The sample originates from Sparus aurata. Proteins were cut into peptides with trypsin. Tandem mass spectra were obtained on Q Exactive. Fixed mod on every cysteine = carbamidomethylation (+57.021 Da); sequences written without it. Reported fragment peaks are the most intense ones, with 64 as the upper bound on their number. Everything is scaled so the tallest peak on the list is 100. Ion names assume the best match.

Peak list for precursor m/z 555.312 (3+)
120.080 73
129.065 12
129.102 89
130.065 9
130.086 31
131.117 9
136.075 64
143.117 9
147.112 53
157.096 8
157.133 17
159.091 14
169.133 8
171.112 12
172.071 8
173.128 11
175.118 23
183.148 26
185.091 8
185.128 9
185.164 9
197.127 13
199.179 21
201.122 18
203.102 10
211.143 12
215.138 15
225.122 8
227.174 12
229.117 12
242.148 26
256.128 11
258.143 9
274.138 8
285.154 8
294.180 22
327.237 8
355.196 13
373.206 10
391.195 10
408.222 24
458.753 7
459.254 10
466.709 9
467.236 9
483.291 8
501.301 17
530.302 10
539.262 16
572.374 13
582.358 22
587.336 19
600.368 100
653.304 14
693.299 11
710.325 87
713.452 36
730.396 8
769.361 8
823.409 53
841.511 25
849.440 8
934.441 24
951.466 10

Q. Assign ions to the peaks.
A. 147.112 y1 +K, 294.180 y2 +F, 408.222 y3 +N, 539.262 y4 +M, 653.304 y5 +N, 710.325 y6 +G, 823.409 y7 +L, 951.466 y8 +Q, 327.237 b3 +KVV, 501.301 b5 +SS, 600.368 b6 +V, 713.452 b7 +L, 841.511 b8 +Q, 129.102 y1-18, 130.086 y1-17, 391.195 y3-17, 693.299 y6-17, 934.441 y8-17, 211.143 b2-17, 483.291 b5-18, 242.148 b5-18(2+), 582.358 b6-18, 572.374 a6, 143.117 internal LG-28, 171.112 internal LG, 172.071 internal GN, 256.128 internal VSS-18, 274.138 internal VSS, 285.154 internal LGN, 373.206 internal VVSS, 120.080 Imm-F

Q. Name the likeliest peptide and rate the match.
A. KVVSSVLQLGNMNFK
Estimated confidence: 99%

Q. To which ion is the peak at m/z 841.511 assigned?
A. m/z 841.511 is b8: the first 8 residues (KVVSSVLQ), charge 1+.